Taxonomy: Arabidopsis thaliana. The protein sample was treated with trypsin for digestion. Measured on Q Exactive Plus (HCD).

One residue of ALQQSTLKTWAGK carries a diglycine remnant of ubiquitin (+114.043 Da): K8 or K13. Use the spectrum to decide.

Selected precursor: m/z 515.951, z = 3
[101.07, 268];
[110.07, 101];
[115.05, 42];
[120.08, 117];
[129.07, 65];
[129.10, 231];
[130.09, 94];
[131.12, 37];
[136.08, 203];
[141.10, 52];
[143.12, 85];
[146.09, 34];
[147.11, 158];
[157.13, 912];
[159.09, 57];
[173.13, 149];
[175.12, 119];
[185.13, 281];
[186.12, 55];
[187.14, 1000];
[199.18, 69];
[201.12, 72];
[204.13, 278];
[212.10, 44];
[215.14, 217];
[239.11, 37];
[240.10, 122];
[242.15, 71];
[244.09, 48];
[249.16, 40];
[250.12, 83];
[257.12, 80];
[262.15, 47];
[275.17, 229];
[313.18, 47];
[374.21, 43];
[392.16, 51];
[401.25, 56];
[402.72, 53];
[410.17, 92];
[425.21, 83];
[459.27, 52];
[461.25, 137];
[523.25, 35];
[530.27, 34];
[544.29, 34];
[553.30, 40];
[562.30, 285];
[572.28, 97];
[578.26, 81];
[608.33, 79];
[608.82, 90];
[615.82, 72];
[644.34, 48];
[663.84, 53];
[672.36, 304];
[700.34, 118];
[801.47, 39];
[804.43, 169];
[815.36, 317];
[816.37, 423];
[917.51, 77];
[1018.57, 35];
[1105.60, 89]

The peptide is ALQQSTLK[GG]TWAGK, with the modification on K8. Ion evidence (y2 at 204.13, y3 at 275.17 and y5 at 562.30) fits K8, not K13.

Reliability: 0.99
Annotation: 101.07 = Imm-Q, 129.07 = int. AG, 129.10 = y1-H2O, 130.09 = y1-NH3, 147.11 = y1, 157.13 = a2, 159.09 = Imm-W, 185.13 = b2, 187.14 = int. TL-CO, 204.13 = y2, 215.14 = int. TL, 242.15 = int. LQ, 257.12 = int. QQ, 275.17 = y3, 313.18 = b3, 402.72 = y6^2+, 459.27 = y7^2+, 461.25 = y4, 530.27 = int. K[GG]TW, 553.30 = y9^2+, 562.30 = y5, 608.33 = y10-H2O^2+, 608.82 = y10-NH3^2+, 672.36 = y11-H2O^2+, 804.43 = y6, 917.51 = y7, 1018.57 = y8, 1105.60 = y9